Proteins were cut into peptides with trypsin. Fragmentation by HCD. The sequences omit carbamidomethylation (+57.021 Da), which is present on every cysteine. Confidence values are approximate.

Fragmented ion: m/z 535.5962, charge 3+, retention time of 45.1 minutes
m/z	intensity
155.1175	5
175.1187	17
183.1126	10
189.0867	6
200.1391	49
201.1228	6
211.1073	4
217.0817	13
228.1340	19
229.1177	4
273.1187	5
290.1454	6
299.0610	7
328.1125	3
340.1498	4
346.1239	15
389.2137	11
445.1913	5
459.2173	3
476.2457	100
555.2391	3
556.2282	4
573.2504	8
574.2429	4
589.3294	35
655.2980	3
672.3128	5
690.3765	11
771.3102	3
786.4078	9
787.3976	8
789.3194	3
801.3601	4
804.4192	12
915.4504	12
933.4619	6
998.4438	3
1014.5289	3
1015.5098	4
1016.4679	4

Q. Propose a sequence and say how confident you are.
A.
1. NLSEEVENTISVDR (prob. 0.99)

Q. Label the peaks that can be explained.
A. 476.2457 = y4 | 200.1391 = a2 | 589.3294 = y5 | 228.1340 = b2 | 175.1187 = y1 | 346.1239 = internal SEE | 217.0817 = internal SE | 804.4192 = y7 | 915.4504 = y8-H2O | 690.3765 = y6 | 389.2137 = y3 | 183.1126 = internal LS-H2O | 786.4078 = y7-H2O | 573.2504 = b5 | 787.3976 = y7-NH3 | 933.4619 = y8 | 189.0867 = internal SE-CO | 290.1454 = y2 | 201.1228 = internal LS | 445.1913 = internal SEEV | 672.3128 = b6 | 273.1187 = y2-NH3 | 801.3601 = b7 | 1015.5098 = y9-NH3 | 211.1073 = b2-NH3 | 229.1177 = internal EV | 556.2282 = b5-NH3 | 459.2173 = y4-NH3 | 555.2391 = b5-H2O | 328.1125 = internal SEE-H2O | 998.4438 = b9-H2O | 655.2980 = b6-NH3 | 1014.5289 = y9-H2O

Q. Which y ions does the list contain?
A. y1, y2, y3, y4, y5, y6, y7 and y8.

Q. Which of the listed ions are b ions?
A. b2, b5, b6 and b7.

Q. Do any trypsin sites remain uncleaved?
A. No.